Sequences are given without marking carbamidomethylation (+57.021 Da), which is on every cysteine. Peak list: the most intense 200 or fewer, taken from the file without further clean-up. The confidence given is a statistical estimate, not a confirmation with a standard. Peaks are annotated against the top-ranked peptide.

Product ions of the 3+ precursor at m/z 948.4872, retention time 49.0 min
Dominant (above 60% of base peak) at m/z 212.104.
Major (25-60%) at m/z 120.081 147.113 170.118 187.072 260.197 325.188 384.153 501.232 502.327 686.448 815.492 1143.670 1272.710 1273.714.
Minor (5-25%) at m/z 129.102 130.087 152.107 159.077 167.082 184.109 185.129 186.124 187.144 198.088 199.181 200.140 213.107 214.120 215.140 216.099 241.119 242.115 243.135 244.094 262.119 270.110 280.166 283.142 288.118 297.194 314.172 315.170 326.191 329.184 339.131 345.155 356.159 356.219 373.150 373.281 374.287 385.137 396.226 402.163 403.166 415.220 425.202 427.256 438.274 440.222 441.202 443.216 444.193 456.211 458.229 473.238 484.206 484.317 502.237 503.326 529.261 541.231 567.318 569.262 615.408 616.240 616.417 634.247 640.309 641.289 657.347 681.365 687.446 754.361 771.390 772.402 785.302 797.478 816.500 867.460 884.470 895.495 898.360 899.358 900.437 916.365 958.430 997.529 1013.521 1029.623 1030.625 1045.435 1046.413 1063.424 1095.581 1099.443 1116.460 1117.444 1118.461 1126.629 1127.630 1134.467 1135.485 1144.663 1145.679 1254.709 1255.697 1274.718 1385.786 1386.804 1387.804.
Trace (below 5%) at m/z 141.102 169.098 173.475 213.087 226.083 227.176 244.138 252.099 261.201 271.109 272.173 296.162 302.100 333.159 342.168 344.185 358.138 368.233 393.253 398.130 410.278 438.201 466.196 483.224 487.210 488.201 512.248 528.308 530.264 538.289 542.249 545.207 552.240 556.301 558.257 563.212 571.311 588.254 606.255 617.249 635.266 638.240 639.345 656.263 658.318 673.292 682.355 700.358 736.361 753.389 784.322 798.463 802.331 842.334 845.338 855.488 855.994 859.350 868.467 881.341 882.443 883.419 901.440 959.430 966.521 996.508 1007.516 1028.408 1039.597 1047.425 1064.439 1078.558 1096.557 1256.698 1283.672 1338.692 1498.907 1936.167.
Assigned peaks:
147.113 → y(1) +K
260.197 → y(2) +L
373.281 → y(3) +L
187.144 → y(3) 2+
502.327 → y(4) +E
615.408 → y(5) +L
686.448 → y(6) +A
815.492 → y(7) +E
1029.623 → y(8) +K[hydroxyisobutyryl]
1143.670 → y(9) +N
1272.710 → y(10) +E
1385.786 → y(11) +L
855.488 → y(14) 2+ +PNI
187.072 → b(2) +DA
288.118 → b(3) +T
402.163 → b(4) +N
501.232 → b(5) +V
558.257 → b(6) +G
802.331 → b(8) +DE
859.350 → b(9) +G
916.365 → b(10) +G
1063.424 → b(11) +F
1134.467 → b(12) +A
129.102 → y(1)-H2O
130.087 → y(1)-NH3
484.317 → y(4)-H2O
797.478 → y(7)-H2O
798.463 → y(7)-NH3
1126.629 → y(9)-NH3
1254.709 → y(10)-H2O
270.110 → b(3)-H2O
384.153 → b(4)-H2O
385.137 → b(4)-NH3
483.224 → b(5)-H2O
484.206 → b(5)-NH3
541.231 → b(6)-NH3
785.302 → b(8)-NH3
898.360 → b(10)-H2O
1045.435 → b(11)-H2O
1046.413 → b(11)-NH3
1116.460 → b(12)-H2O
1117.444 → b(12)-NH3
159.077 → a(2)
473.238 → a(5)
141.102 → internal AP-CO
169.098 → internal AP
184.109 → internal PN-CO
185.129 → internal AL
186.124 → internal NV-CO
198.088 → internal TN-H2O
199.181 → internal IL-CO
212.104 → internal PN
214.120 → internal NV
215.140 → internal LE-CO
216.099 → internal TN
226.083 → internal EN-H2O
227.176 → internal IL
243.135 → internal LE
244.094 → internal EN
262.119 → internal GGF
283.142 → internal APN
296.162 → internal EAL-H2O
302.100 → internal GDE
314.172 → internal EAL
315.170 → internal TNV
325.188 → internal PNI
329.184 → internal NK[hydroxyisobutyryl]
333.159 → internal GGFA
344.185 → internal K[hydroxyisobutyryl]E
356.219 → internal ILE
396.226 → internal APNI
415.220 → internal K[hydroxyisobutyryl]EA
427.256 → internal ALEL
438.274 → internal PNIL
443.216 → internal EALE
458.229 → internal ENK[hydroxyisobutyryl]
528.308 → internal K[hydroxyisobutyryl]EAL
529.261 → internal NK[hydroxyisobutyryl]EA
567.318 → internal PNILE
571.311 → internal LENK[hydroxyisobutyryl]
120.081 → immonium F
213.107 → internal PN isotope
244.138 → internal LE isotope
261.201 → y(2) isotope
326.191 → internal PNI isotope
374.287 → y(3) isotope
403.166 → b(4) isotope
502.237 → b(5) isotope
503.326 → y(4) isotope
530.264 → internal NK[hydroxyisobutyryl]EA isotope
616.417 → y(5) isotope
687.446 → y(6) isotope
816.500 → y(7) isotope
855.994 → y(14) 2+ isotope
899.358 → b(10)-H2O isotope
1030.625 → y(8) isotope
1047.425 → b(11)-NH3 isotope
1127.630 → y(9)-NH3 isotope
1273.714 → y(10) isotope
1274.718 → y(10) 2nd isotope
Peptide: DATNVGDEGGFAPNILENK[hydroxyisobutyryl]EALELLK (confidence 0.90)
Molecular formula: C124H199N31O45
Calculated monoisotopic mass: 2842.4236 Da
Precursor error: +5.7 ppm
Matched intensity: 68%
Bonds covered: 21 of 25
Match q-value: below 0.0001
Source protein: Alpha-enolase (Eno1, P17182)
Protein's organism: Mus musculus
Measured neutral mass: 2842.440 Da
Order not fixed by the main ion series: D1-A2, D7-E8, P13-I15

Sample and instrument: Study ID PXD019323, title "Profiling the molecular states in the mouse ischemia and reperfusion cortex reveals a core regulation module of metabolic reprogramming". Species: Mus musculus. The enzyme used for digestion was trypsin. The instrument was Q Exactive Plus, and the fragmentation method was HCD.